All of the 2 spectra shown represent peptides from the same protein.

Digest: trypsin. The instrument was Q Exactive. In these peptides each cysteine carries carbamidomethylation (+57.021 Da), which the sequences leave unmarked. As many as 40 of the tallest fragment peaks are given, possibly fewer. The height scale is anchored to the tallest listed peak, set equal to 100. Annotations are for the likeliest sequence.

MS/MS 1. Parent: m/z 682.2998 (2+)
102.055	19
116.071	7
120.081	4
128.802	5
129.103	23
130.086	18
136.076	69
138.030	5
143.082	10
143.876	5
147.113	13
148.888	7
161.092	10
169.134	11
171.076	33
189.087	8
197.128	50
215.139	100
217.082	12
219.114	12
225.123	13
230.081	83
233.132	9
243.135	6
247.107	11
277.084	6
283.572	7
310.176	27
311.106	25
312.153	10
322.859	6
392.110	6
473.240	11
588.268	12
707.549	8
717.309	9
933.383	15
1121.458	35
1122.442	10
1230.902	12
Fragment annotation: [(147.113, "y1+ +K"), (310.176, "y2+ +Y"), (473.240, "y3+ +Y"), (588.268, "y4+ +D"), (717.309, "y5+ +E"), (933.383, "y7+ +SE"), (1121.458, "y9+ +ST"), (243.135, "b2+ +EL"), (129.103, "y1-H2O+"), (130.086, "y1-NH3+"), (225.123, "b2-H2O+"), (312.153, "b3-H2O+"), (102.055, "a1+"), (215.139, "a2+"), (161.092, "internal ST-CO"), (171.076, "internal ST-H2O"), (189.087, "internal ST"), (217.082, "internal SE"), (136.076, "imm Y")]
Possible peptides:
1. ELSTSEEDYYK 99%

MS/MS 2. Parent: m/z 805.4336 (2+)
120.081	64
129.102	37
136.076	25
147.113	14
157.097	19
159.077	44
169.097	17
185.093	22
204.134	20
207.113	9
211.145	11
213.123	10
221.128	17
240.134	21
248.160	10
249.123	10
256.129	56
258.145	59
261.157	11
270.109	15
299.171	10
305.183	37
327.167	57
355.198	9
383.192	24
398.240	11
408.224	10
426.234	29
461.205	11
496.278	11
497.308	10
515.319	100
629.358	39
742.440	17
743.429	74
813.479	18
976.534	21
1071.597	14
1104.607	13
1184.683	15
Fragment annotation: [(147.113, "y1+ +K"), (204.134, "y2+ +G"), (305.183, "y3+ +T"), (515.319, "y5+ +PL"), (629.358, "y6+ +N"), (742.440, "y7+ +I"), (813.479, "y8+ +A"), (976.534, "y9+ +Y"), (1104.607, "y11+ +GA"), (159.077, "b2+ +TG"), (258.145, "b3+ +V"), (129.102, "y1-H2O+"), (497.308, "y5-H2O+"), (398.240, "y8-H2O++"), (240.134, "b3-H2O+"), (157.097, "internal GV"), (211.145, "internal PL"), (221.128, "internal FT-CO"), (249.123, "internal FT"), (299.171, "internal AIN"), (120.081, "imm F"), (136.076, "imm Y")]
Possible peptides:
1. TGVFTGAYAINPLTGK 99%
Probable second peptide in the scan: SPAAVLSLQPGDIITK (2+, m/z 805.46): b2+ 185.093, y2+ 248.160, b3+ 256.129, b4+ 327.167, b5+ 426.234, y7+ 743.429, y10+ 1071.597, y11+ 1184.683

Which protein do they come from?
Leucine--tRNA ligase (leuS, S5ZV12, Treponema pedis).

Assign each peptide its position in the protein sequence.
ELSTSEEDYYK (127-137), TGVFTGAYAINPLTGK (307-322).

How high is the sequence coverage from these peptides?
27 out of 857 residues (3%).